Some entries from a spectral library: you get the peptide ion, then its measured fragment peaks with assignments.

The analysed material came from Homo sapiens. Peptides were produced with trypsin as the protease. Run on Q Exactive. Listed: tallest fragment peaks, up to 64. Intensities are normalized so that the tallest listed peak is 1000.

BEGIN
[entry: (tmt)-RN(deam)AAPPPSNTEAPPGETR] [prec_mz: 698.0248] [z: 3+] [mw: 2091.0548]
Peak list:
1599.842	115
1352.630	139 <y13+>
1255.585	283 <y12+>
1237.592	197
1236.591	127
1158.544	157 <y11+>
1131.552	117
984.514	149
856.410	183 <y8+>
727.370	576 <y7+>
656.334	955 <y6+>
643.372	351 <b4+>
639.308	266 <y6-NH3+>
638.323	135 <y6-H2O+>
626.347	322 <b4-NH3+>
618.833	127 <b10++>
615.375	240 <a4+>
598.352	131
577.818	109
572.333	130 <b3+>
559.284	343 <y5+>
555.309	152 <b3-NH3+>
542.257	122 <y5-NH3+>
519.620	106
501.298	360 <b2+>
484.270	149 <b2-NH3+>
463.300	109
453.769	125
430.396	102
419.242	422 <b6++>
405.245	149
404.281	274
386.271	264 <b1+>
381.176	130 <internal-PPGE>
380.155	124
370.716	1000 <b5++>
356.718	312
344.249	185
334.674	107
328.671	171 <y6++>
322.189	270 <b4++>
308.192	214
299.061	217
286.671	273 <b3++>
276.167	424 <y2+>
262.150	121
251.152	365 <b2++>
248.180	179
239.095	217
230.170	517 <intact tag>
225.042	286
220.613	117
215.160	247
202.644	215
176.159	117
175.119	860 <y1+>
167.055	187
158.092	117 <y1-NH3+>
155.081	155 <internal-PG>
150.594	98
136.061	149
117.344	107
116.070	189
112.086	111 <immonium R-NH3>
END
ID confidence: very strong

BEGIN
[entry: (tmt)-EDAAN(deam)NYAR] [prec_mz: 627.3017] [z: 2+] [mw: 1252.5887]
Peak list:
1098.478	189
1095.467	434
1078.443	171
1039.833	62
1024.426	70
1008.452	80 <b7+>
980.448	157 <a7+>
895.389	183 <y8+>
845.382	747 <b6+>
828.354	67 <b6-NH3+>
817.389	67 <a6+>
780.360	616 <y7+>
731.338	1000 <b5+>
659.357	66
616.312	362 <b4+>
588.321	97 <a4+>
580.867	64
558.067	61
545.276	469 <b3+>
523.261	960 <y4+>
507.216	86
506.236	163 <y4-NH3+>
474.239	533 <b2+>
409.220	81 <y3+>
402.254	93
392.192	116 <y3-NH3+>
359.212	223 <b1+>
331.218	112 <a1+>
325.269	66
309.375	57
278.112	107 <internal-NY>
258.108	75 <internal-DAA>
250.118	205 <internal-NY-CO>
246.155	125 <y2+>
235.107	88 <internal-YA>
230.170	593 <intact tag>
229.129	198 <y2-NH3+>
226.199	54
207.112	66 <internal-YA-CO>
204.575	56
191.489	52
188.159	111
181.234	56
175.118	879 <y1+>
159.076	107
158.092	252 <y1-NH3+>
157.595	50
156.941	55
136.075	863 <immonium Y>
136.070	62
124.551	50
116.070	175
115.086	108
114.066	66
112.086	116 <immonium R-NH3>
END
ID confidence: very strong

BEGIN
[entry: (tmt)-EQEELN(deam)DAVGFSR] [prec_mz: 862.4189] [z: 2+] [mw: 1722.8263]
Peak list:
1569.707	50
1566.700	85
1565.703	56
1413.753	53
1237.573	47 <y11+>
1159.530	143 <b8+>
1108.527	55 <y10+>
1088.493	371 <b7+>
1074.478	67
1003.441	100
979.482	92 <y9+>
973.464	255 <b6+>
874.398	154
866.398	324 <y8+>
858.438	251 <b5+>
853.415	68 <parent-H2O++>
849.373	79 <y8-NH3+>
848.390	55 <y8-H2O+>
830.444	54 <a5+>
820.391	47
777.353	69
751.372	930 <y7+>
745.355	634 <b4+>
734.346	47 <y7-NH3+>
733.362	60 <y7-H2O+>
717.360	209 <a4+>
636.345	1000 <y6+>
630.330	68
619.320	51 <y6-NH3+>
618.335	66 <y6-H2O+>
616.313	328 <b3+>
588.318	177 <a3+>
565.310	79 <y5+>
548.282	47 <y5-NH3+>
500.356	47
487.270	299 <b2+>
466.240	130 <y4+>
459.276	69 <a2+>
449.213	152 <y4-NH3+>
402.219	62
392.192	66 <y3-NH3+>
376.275	56
369.140	55
359.212	396 <b1+>
331.217	302 <a1+>
316.114	60
302.098	71 <internal-N(deam)DA>
286.139	51 <internal-DAV>
262.151	80 <y2+>
245.124	284 <y2-NH3+>
231.061	84 <internal-N(deam)D>
230.170	679 <intact tag>
228.134	47 <internal-AVG>
188.160	83
186.153	52
177.102	74
176.159	78
175.119	448 <y1+>
158.092	168 <y1-NH3+>
143.118	54
120.081	304 <immonium F>
115.086	59
112.087	91 <immonium R-NH3>
110.071	99
END
ID confidence: very strong